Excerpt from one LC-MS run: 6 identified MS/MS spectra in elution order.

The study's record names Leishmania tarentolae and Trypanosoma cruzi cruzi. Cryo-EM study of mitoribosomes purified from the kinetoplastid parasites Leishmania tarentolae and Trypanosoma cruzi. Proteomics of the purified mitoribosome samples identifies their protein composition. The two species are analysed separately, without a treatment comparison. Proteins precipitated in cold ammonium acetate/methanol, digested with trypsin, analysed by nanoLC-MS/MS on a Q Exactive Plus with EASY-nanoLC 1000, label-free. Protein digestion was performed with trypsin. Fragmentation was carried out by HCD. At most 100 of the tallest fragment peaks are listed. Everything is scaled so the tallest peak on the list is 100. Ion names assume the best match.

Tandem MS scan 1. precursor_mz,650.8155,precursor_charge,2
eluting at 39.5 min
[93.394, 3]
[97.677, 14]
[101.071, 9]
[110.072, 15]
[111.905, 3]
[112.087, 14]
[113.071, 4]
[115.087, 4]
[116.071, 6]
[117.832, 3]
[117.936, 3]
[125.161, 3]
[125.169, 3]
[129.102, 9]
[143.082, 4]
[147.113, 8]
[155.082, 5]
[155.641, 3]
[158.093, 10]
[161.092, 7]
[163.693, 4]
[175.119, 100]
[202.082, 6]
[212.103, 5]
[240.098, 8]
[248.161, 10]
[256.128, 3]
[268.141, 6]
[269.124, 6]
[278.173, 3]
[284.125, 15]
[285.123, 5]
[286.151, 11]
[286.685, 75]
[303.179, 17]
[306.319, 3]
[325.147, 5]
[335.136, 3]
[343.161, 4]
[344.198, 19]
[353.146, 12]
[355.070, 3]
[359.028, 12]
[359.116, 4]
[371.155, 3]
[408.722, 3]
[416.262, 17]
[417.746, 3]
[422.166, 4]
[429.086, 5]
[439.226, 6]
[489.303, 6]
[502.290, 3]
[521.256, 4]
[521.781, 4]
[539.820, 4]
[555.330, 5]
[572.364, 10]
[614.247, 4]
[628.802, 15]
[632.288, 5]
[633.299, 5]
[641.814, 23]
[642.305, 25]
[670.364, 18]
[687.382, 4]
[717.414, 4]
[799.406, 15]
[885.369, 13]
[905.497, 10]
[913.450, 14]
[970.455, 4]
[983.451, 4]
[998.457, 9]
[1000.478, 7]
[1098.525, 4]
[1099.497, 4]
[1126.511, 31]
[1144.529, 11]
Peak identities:
mz,ion
101.07,Imm-Q
112.09,Imm-R-NH3
155.08,a2+
158.09,y1-NH3+
175.12,y1+
202.08,SN internal
256.13,a3+
284.13,b3+
286.15,y2-NH3+
303.18,y2+
343.16,a4+
344.20,y5++
353.15,b4-H2O+
371.16,b4+
408.72,y6++
416.26,y3+
555.33,y4-NH3+
572.36,y4+
614.25,b6+
641.81,precursor-H2O++
642.31,precursor-NH3++
670.36,y5-NH3+
687.38,y5+
799.41,y6-NH3+
885.37,b8+
913.45,y7-NH3+
970.46,a9+
998.46,b9+
1000.48,y8-NH3+
1098.53,a10+
1126.51,b10+
Sequence: (-17.03)-QATSNEDRIQR (99%)
Source protein: Uncharacterized protein (LtaPh_2716000, A0A640KLB1); Protein positions: 613-623; Residues whose order the peaks leave open: Q1-T3

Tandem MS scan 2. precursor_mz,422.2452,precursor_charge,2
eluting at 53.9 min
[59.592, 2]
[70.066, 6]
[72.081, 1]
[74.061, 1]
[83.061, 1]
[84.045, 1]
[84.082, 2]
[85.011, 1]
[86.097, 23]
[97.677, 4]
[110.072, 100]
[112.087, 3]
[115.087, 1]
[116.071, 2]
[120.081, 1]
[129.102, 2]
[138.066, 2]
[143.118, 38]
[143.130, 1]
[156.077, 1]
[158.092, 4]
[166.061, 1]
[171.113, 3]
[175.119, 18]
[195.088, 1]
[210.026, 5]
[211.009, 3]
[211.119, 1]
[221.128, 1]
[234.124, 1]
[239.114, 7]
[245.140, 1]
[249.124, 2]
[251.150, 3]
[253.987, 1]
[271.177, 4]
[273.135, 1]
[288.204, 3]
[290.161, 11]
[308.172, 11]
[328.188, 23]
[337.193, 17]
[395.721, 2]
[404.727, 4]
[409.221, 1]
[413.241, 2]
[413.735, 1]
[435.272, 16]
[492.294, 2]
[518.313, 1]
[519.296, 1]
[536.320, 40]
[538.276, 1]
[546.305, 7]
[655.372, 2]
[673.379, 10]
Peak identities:
mz,ion
74.06,Imm-T
86.10,Imm-L/I
110.07,Imm-H
112.09,Imm-R-NH3
120.08,Imm-F
143.12,a2+
158.09,y1-NH3+
171.11,b2+
175.12,y1+
211.12,HT-CO internal
221.13,TF-CO internal
239.11,HT internal
249.12,TF internal
251.15,LH internal
271.18,y2-NH3+
288.20,y2+
290.16,b3-H2O+
308.17,b3+
328.19,y5-H2O++
337.19,y5++
409.22,b4+
413.24,precursor-H2O++
413.74,precursor-NH3++
435.27,y3+
518.31,y4-H2O+
519.30,y4-NH3+
536.32,y4+
538.28,b5-H2O+
655.37,y5-H2O+
673.38,y5+
Sequence: GLHTFIR (99%)
Residues whose order the peaks leave open: G1-L2

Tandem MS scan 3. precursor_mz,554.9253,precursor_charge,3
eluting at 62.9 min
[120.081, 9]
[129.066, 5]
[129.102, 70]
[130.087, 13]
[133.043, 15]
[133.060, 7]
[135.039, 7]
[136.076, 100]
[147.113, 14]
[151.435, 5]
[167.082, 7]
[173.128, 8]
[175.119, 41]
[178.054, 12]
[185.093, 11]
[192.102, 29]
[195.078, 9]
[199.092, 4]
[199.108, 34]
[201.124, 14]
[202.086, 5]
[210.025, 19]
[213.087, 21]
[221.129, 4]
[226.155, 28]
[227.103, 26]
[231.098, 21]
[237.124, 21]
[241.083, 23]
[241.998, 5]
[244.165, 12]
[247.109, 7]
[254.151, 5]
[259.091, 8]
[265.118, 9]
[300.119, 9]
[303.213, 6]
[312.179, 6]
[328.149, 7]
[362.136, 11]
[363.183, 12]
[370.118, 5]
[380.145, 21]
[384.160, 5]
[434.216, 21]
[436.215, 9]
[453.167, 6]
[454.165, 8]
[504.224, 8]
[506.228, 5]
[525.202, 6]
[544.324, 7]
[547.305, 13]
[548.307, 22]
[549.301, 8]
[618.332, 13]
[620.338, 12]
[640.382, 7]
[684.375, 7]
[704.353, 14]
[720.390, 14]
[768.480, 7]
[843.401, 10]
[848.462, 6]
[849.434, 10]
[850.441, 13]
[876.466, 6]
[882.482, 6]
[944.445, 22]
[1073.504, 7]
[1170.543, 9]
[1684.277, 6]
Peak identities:
mz,ion
136.08,Imm-Y
175.12,y1+
237.12,a2+
247.11,b2-H2O+
265.12,b2+
312.18,y2+
328.15,PET internal
362.14,b3-H2O+
380.15,b3+
843.40,y7+
944.45,y8+
1073.50,y9+
1170.54,y10+
Sequence: YTDIPETSTDEVHR (99%)
Source protein: Large ribosomal subunit protein mL43 (LtaPh_3120200, A0A640KQ43); Protein positions: 167-180; Residues whose order the peaks leave open: Y1-T2, S8-V12

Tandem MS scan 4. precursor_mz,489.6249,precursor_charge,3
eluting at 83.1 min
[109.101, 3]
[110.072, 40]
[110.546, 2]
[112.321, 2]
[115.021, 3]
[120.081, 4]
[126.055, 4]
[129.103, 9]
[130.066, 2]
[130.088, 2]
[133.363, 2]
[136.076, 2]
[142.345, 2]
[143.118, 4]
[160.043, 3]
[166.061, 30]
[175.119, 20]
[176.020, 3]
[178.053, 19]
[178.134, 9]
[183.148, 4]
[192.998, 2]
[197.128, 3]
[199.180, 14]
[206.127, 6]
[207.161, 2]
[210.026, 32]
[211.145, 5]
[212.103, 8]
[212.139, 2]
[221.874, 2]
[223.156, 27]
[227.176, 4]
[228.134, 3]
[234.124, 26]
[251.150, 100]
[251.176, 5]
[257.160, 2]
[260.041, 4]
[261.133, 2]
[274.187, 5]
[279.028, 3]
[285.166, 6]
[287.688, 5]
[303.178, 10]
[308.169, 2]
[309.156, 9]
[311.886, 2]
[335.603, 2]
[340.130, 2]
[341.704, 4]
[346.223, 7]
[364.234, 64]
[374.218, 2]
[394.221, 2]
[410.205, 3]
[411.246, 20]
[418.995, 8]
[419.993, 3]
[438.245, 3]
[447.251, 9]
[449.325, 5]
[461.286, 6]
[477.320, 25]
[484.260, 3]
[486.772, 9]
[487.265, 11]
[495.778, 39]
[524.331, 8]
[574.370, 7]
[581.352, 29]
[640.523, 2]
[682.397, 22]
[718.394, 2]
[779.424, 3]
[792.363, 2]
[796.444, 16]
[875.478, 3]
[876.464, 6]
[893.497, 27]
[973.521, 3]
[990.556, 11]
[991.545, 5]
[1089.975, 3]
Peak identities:
mz,ion
110.07,Imm-H
175.12,y1+
183.15,IP-CO internal
199.18,LI-CO internal
206.13,y3++
211.15,IP internal
212.10,PN internal
223.16,a2+
227.18,LI internal
251.15,b2+
257.16,y2-NH3+
274.19,y2+
287.69,b5++
308.17,GLH internal
309.16,PPN internal
341.70,y6++
346.22,b3-H2O+
364.23,b3+
394.22,y3-NH3+
410.21,PPNT internal
411.25,y3+
438.25,y8-H2O++
447.25,y8++
449.33,a4+
461.29,HLIP internal
477.32,b4+
486.77,y9-H2O++
487.27,y9-NH3++
495.78,y9++
524.33,y4+
574.37,b5+
581.35,y5+
682.40,y6+
796.44,y7+
875.48,y8-H2O+
876.46,y8-NH3+
893.50,y8+
973.52,y9-NH3+
990.56,y9+
Sequence: LHLIPPNTGLHVR (99%)
Source protein: Major vault protein (LtaPh_0500700, A0A640KE01); Protein positions: 114-126; Residues whose order the peaks leave open: L1-H2

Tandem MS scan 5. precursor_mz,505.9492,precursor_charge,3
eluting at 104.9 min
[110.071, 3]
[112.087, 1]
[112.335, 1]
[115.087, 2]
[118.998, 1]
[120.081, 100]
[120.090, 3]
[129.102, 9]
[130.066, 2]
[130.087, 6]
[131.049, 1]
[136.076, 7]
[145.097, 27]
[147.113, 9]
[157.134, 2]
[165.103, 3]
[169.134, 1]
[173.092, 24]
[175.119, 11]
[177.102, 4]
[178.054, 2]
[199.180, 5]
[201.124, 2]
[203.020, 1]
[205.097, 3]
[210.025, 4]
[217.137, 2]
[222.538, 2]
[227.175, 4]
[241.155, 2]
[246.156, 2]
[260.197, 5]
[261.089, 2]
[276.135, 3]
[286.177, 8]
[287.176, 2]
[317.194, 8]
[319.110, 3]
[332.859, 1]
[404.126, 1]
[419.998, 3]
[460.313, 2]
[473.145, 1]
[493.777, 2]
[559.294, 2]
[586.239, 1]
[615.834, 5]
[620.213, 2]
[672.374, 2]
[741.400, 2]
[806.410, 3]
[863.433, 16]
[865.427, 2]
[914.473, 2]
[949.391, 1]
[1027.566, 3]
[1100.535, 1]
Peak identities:
mz,ion
112.09,Imm-R-NH3
145.10,a2+
173.09,b2+
175.12,y1+
246.16,y2+
286.18,b3+
317.19,y3+
493.78,y9++
559.29,y10++
615.83,y11++
672.37,y12++
741.40,y7-NH3+
Sequence: TALLMEVGRIDAAR (99%)
Residues whose order the peaks leave open: T1-A2, E6-D11

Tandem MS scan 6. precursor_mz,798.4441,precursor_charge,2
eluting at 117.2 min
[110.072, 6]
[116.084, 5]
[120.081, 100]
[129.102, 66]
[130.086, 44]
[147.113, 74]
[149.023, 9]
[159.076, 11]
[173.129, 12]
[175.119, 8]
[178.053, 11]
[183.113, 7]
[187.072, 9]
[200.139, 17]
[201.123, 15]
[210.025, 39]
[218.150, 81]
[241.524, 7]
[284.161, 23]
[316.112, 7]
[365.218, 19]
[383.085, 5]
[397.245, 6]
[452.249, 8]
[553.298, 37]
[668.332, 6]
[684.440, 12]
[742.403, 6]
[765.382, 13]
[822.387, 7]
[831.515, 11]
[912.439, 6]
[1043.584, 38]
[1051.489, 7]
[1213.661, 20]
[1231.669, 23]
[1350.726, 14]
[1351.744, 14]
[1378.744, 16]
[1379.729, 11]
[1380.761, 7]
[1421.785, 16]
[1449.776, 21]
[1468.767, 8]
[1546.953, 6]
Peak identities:
mz,ion
120.08,Imm-F
129.10,y1-H2O+
130.09,y1-NH3+
147.11,y1+
173.13,a2+
183.11,b2-H2O+
200.14,y2-H2O+
201.12,b2+
218.15,y2+
284.16,b3-H2O+
365.22,y3+
397.25,b4-H2O+
452.25,y4+
553.30,y5+
668.33,y6+
684.44,b6+
765.38,y7+
831.52,b7+
912.44,y8+
1043.58,b9+
1213.66,b11-H2O+
1231.67,b11+
1378.74,b12+
1421.79,a13+
1449.78,b13+
Sequence: LSTLLRFPDTSFAK (99%)
Source protein: Potassium voltage-gated channel, putative (LtaPh_1915600, A0A640KG64); Protein positions: 18-31; Residues whose order the peaks leave open: L1-S2, T3-R6